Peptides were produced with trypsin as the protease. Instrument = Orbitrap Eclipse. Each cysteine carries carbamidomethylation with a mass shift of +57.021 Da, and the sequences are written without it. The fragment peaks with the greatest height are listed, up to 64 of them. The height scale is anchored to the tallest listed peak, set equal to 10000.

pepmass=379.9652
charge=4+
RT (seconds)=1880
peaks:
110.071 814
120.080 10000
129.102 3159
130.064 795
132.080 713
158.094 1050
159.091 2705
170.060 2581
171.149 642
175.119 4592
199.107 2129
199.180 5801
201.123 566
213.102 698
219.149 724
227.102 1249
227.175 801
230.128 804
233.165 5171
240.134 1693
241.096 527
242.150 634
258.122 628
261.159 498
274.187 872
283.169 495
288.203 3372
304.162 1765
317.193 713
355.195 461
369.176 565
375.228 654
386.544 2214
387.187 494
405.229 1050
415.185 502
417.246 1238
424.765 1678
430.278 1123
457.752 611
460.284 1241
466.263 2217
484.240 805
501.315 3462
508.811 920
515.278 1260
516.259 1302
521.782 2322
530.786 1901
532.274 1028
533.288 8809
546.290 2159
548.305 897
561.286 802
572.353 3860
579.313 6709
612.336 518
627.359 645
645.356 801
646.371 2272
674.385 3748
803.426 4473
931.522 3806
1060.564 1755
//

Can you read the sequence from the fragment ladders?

Precursor m/z = 379.9652, charge = 4+, neutral mass = 1515.832 Da.

y ladder (C-terminus first), start = water + proton (19.018):
y1 175.119: +156.101 = R
y2 288.203: +113.084 = L/I
y3 417.246: +129.043 = E
y4 546.290: +129.044 = E
y5 674.385: +128.095 = K
y6 803.426: +129.041 = E
y7 931.522: +128.096 = K
y8 1060.564: +129.042 = E
Delta mass, final y ion to intact peptide (MH+): 456.27 = a stretch of undetermined residues

Putting the steps together: {456.27}EKEKEELR. This is not a full sequence. L = Leu or Ile.

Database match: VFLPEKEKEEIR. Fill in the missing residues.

The gap of 456.27 is VFLP, calculated 456.274.
The whole peptide comes to 1515.830 Da, against 1515.832 measured.

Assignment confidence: 99%
Marked peaks:
120.080 → imm. F
158.094 → y1-NH3+
175.119 → y1+
199.107 → internal PE-CO
219.149 → a2+
227.102 → internal PE
233.165 → internal FL-CO
261.159 → internal FL
288.203 → y2+
355.195 → y11++++
369.176 → internal EKE-H2O
386.544 → y9+++
387.187 → internal EKE
417.246 → y3+
457.752 → y7-NH3++
466.263 → y7++
484.240 → internal PEKE
521.782 → y8-H2O++
530.786 → y8++
546.290 → y4+
579.313 → y9++
612.336 → internal PEKEK
674.385 → y5+
803.426 → y6+
931.522 → y7+
1060.564 → y8+